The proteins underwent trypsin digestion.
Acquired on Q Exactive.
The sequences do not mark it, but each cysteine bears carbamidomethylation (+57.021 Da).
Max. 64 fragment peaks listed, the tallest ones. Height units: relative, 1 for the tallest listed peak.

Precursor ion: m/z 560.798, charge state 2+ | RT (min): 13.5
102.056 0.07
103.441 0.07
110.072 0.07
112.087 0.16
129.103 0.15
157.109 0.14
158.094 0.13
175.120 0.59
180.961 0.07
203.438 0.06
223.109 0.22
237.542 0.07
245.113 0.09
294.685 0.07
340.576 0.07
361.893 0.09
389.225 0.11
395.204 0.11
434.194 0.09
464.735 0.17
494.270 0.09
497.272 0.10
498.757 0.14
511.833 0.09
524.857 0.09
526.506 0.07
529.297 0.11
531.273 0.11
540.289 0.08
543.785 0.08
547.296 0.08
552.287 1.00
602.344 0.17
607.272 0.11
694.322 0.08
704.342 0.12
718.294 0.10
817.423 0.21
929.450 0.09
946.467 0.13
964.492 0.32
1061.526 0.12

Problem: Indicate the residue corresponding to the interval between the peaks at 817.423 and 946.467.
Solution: The distance between the peaks is 129.044, which fits the residue mass of glutamate (E), 129.043.

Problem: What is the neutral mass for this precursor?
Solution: 1119.581 Da. Working: subtract the proton mass 1.00728 from the m/z, then multiply by 2.

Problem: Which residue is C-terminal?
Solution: Arginine [R].

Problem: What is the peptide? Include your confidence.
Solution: RFLANSQER
Confidence: 99%

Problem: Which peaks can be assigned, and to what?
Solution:
mz,ion
552.287,prec-NH3(2+)
175.120,y1
964.492,y8
817.423,b7
602.344,b5
464.735,b8-H2O(2+)
112.087,imm. R-NH3
157.109,y1-H2O
946.467,b8
158.094,y1-NH3
704.342,y6
929.450,b8-NH3
102.056,imm. E